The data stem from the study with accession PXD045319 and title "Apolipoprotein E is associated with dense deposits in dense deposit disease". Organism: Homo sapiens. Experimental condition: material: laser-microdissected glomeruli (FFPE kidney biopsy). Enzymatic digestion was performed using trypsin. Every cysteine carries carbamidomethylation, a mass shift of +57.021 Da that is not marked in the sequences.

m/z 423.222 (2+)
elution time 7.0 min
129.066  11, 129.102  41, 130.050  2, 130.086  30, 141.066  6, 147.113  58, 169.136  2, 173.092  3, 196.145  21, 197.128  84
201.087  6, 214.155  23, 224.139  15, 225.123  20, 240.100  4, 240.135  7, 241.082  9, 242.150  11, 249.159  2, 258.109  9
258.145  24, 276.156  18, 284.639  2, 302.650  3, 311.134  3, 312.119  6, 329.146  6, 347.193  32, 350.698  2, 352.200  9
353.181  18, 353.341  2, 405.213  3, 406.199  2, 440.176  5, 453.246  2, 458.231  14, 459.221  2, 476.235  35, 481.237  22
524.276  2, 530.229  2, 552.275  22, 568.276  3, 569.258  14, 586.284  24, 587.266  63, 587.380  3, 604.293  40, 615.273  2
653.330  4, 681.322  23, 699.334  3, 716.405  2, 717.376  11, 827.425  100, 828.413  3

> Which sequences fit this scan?
  QLQEAEK - 0.99

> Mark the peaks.
129.102: y1-H2O
130.086: y1-NH3
147.113: y1
173.092: internal-EA-CO
201.087: internal-EA
214.155: a2
224.139: b2-H2O
225.123: b2-NH3
240.100: internal-QE-H2O
242.150: b2
258.109: internal-QE
258.145: y2-H2O
276.156: y2
302.650: y5++
311.134: internal-QEA-H2O
329.146: internal-QEA
347.193: y3
352.200: b3-H2O
353.181: b3-NH3
476.235: y4
481.237: b4-H2O
552.275: b5-H2O
586.284: y5-H2O
587.266: y5-NH3
604.293: y5
681.322: b6-H2O
699.334: b6
717.376: y6

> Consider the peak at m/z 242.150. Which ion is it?
The ion b2 gives the peak at m/z 242.150; it corresponds to the first 2 residues (QL), charge 1+.

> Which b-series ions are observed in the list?
b2 and b6.

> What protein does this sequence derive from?
Laminin subunit gamma-1 (LAMC1, P11047), residues 1467 to 1473.